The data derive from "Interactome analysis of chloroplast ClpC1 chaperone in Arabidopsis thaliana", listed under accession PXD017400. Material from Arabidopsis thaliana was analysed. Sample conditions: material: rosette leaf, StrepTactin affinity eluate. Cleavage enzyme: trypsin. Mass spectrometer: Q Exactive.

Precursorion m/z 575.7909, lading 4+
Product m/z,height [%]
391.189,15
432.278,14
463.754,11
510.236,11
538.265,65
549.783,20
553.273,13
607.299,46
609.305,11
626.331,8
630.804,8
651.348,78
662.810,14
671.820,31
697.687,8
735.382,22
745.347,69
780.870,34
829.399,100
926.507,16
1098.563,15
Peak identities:
y3	391.189
y7++	463.754
y4	538.265
y9++	549.783
y14+++	553.273
y10++	607.299
b6-NH3	626.331
y5	651.348
y11-H2O++	662.810
y11++	671.820
y12++	745.347
y13++	780.870
y14++	829.399
y7	926.507
y9	1098.563
Rank 1: NPFGKVPAFEDGDFKIFESR - about even, 50%; alternatively NPFGKVPAFEDGDFKLFESR - about even, 50%
Mass alone cannot separate the I and L versions.
Measured neutral mass: 2299.134 Da